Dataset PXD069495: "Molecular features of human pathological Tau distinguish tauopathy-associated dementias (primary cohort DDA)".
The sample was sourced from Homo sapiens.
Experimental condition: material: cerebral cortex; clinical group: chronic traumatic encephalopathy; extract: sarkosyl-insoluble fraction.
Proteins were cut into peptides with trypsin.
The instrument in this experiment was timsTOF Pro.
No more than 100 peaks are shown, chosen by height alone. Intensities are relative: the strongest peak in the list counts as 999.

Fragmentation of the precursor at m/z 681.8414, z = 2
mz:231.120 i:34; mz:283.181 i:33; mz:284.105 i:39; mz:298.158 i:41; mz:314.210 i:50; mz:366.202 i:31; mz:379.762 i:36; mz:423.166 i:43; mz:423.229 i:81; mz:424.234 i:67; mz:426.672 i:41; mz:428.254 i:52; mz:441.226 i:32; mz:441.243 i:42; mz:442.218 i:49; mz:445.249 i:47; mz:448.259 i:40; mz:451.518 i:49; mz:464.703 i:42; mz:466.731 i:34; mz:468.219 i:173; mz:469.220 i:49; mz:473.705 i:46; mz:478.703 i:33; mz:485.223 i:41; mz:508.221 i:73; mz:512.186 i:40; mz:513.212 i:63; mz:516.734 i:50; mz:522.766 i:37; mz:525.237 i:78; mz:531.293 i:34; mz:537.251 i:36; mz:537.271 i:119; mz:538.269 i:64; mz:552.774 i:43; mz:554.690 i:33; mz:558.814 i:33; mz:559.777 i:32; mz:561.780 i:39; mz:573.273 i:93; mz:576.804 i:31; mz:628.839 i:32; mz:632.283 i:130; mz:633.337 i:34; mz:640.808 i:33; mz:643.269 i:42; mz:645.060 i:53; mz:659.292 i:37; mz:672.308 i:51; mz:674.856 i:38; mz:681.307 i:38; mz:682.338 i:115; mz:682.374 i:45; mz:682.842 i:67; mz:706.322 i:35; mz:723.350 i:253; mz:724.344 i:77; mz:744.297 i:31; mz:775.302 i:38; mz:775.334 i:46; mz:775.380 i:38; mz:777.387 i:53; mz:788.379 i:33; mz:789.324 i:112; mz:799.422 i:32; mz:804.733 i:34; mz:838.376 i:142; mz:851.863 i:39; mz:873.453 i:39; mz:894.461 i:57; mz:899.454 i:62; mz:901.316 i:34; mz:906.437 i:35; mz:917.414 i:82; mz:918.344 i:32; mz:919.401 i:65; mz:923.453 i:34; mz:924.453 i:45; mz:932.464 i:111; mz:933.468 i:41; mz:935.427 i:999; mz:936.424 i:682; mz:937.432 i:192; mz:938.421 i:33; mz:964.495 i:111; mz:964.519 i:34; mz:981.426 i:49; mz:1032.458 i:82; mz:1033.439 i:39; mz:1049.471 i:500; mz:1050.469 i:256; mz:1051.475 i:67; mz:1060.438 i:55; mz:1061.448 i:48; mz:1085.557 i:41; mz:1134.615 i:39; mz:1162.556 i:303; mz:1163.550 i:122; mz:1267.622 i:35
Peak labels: y3+ +FEK at 423.229 | y4+ +N at 537.271 | y5+ +W at 723.350 | y6+ +D at 838.376 | y7+ +P at 935.427 | y7++ at 468.219 | y8+ +N at 1049.471 | y8++ at 525.237 | y9+ +I at 1162.556 | b3+ +SII at 314.210 | b4+ +N at 428.254 | y5-NH3+ at 706.322 | y7-H2O+ at 917.414 | y8-NH3+ at 1032.458 | y8-NH3++ at 516.734 | y9-NH3++ at 573.273 | internal-NPDW at 513.212 | internal-PDWNFE at 789.324 | y4+ isotope at 538.269 | y7+ isotope at 936.424 | y7+ 2nd isotope at 937.432 | y8+ isotope at 1050.469 | y8+ 2nd isotope at 1051.475 | y9+ isotope at 1163.550
Peptide: SIINPDWNFEK - 99%
Modified residues: none
Chemical formula: C63H91N15O19
Precursor mass error: +4.9 ppm
Intensity explained: 57%
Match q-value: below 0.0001
Protein: Vesicle-fusing ATPase (NSF, P46459)
Protein positions: 207-217
Termini: one end was not made by the enzyme